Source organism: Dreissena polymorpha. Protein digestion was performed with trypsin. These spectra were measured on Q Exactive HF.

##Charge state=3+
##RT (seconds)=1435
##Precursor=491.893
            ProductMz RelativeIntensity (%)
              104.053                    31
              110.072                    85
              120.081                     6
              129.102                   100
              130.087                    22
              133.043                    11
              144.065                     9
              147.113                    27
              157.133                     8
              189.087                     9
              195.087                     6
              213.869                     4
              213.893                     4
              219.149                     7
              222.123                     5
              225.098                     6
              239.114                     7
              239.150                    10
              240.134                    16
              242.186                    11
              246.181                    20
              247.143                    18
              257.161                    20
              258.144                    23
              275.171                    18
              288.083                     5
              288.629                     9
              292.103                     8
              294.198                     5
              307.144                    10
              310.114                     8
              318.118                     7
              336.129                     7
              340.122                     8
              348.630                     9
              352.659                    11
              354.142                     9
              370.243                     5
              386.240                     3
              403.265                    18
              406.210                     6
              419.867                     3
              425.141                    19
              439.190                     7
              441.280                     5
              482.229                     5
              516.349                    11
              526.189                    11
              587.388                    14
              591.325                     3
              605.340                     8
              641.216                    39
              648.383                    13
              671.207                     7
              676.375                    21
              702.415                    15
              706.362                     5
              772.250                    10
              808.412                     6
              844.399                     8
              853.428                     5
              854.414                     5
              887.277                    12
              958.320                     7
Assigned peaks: 104.053 -> imm. M | 110.072 -> imm. H | 129.102 -> y1-18 | 130.087 -> y1-17 | 147.113 -> y1 | 189.087 -> a2 | 195.087 -> internal-HG | 239.114 -> internal-TH | 242.186 -> internal-LK | 257.161 -> y2-18 | 258.144 -> y2-17 | 275.171 -> y2 | 288.083 -> internal-GDD | 294.198 -> y5^2 | 310.114 -> internal-HGD | 336.129 -> b3-18 | 354.142 -> b3 | 370.243 -> internal-LKQ | 386.240 -> y3-17 | 403.265 -> y3 | 419.867 -> y11^3 | 425.141 -> internal-HGDD | 441.280 -> internal-ALKQ | 516.349 -> y4 | 526.189 -> b5 | 587.388 -> y5 | 641.216 -> b6 | 702.415 -> y6 | 772.250 -> b7 | 887.277 -> b8 | 958.320 -> b9
Candidate: DTHGDDMDALKQK, 99%
Modifications: none
Calculated mass: 1472.6566 Da
Bonds covered: 10 of 12
Observed mass: 1472.657 Da